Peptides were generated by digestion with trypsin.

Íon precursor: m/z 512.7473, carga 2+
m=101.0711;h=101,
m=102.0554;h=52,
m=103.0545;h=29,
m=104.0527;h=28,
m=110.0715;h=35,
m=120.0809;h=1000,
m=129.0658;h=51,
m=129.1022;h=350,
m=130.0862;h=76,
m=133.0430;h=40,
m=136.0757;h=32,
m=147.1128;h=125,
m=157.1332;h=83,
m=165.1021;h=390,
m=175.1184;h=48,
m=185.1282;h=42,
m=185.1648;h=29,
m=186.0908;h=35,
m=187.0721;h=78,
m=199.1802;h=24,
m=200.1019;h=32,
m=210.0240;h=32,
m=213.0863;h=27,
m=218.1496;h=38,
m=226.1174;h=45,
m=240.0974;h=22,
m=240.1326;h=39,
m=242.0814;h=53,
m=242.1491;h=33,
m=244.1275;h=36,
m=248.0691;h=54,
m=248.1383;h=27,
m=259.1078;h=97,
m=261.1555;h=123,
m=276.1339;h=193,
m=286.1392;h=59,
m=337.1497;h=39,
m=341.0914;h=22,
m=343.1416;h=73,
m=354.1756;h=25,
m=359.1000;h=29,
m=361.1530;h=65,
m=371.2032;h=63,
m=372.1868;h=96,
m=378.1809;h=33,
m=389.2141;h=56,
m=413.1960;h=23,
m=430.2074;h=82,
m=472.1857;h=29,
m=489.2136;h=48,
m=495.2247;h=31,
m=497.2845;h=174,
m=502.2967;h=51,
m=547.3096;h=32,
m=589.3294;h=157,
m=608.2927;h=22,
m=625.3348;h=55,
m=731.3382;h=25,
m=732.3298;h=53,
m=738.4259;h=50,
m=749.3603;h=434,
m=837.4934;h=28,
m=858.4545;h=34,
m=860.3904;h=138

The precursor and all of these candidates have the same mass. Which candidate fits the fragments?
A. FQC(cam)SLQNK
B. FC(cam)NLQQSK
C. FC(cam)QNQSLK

A - FQC(cam)SLQNK. Looking at matched b and y ions, we get 7 for A, 1 for B and 2 for C.

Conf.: 0.99
Marked peaks: y1 = 147.1128, y2 = 261.1555, y3 = 389.2141, y4 = 502.2967, y5 = 589.3294, y6 = 749.3603, b2 = 276.1339, y1-H2O = 129.1022, y1-NH3 = 130.0862, y2-NH3 = 244.1275, y3-H2O = 371.2032, y3-NH3 = 372.1868, y6-NH3 = 732.3298, y7-NH3 = 860.3904, y7-H2O++ = 430.2074, b2-NH3 = 259.1078, a2 = 248.1383, int. LQ = 242.1491, int. C(cam)S = 248.0691, int. C(cam)SL-H2O = 343.1416, int. C(cam)SL = 361.1530, int. QC(cam)SL = 489.2136, immonium Q = 101.0711, immonium F = 120.0809, immonium C(cam) = 133.0430
Probable co-eluting peptide: GEVLQPQPR, charge 2, m/z 512.28; its peaks: y1 = 175.1184, b2 = 187.0721, b3 = 286.1392, y4 = 497.2845, y6 = 738.4259, y7 = 837.4934